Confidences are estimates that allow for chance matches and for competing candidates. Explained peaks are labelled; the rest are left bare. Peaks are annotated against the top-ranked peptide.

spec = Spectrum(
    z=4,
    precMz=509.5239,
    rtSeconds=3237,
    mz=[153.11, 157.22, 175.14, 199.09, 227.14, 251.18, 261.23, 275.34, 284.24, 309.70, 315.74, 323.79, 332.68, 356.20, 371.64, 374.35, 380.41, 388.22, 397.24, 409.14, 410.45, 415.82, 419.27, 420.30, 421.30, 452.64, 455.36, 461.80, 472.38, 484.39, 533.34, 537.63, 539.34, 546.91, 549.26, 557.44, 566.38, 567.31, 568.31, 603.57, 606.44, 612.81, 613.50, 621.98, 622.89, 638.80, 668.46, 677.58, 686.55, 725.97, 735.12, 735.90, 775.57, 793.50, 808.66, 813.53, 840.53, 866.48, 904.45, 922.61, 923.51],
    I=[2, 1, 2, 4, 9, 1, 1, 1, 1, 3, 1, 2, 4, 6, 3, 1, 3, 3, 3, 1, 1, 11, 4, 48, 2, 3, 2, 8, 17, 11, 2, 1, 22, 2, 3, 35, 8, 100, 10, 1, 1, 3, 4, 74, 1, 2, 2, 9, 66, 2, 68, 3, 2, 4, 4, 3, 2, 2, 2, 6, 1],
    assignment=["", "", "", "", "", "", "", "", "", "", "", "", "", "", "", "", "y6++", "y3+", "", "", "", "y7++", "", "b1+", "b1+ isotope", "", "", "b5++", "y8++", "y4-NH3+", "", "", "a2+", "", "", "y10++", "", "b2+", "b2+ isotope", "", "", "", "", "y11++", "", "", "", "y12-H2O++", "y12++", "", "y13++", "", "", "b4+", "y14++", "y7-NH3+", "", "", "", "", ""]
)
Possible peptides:
#1 (+304.21)-DFPEEVAIAEELGRR (99%)
Modified residues: an iTRAQ 8-plex tag on the N-terminus
Elemental formula: C82[13C]7H143N24[15N]O29
Explained intensity: 82%
Bond coverage: 9 of 14
Protein: Pro-glucagon (Gcg, P06883)
Observed mass: 2034.066 Da

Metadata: In terms of species, the sample is from Rattus rattus. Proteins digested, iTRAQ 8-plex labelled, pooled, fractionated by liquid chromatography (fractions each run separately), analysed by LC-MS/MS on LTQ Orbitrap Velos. Recorded for this sample: material: INS-1E insulinoma cells; strain: INS-1E. Digestion was done with trypsin. MS instrument: LTQ Orbitrap Velos | fragmentation: CID. Fragments were measured at unit resolution, so match them within 0.5 m/z.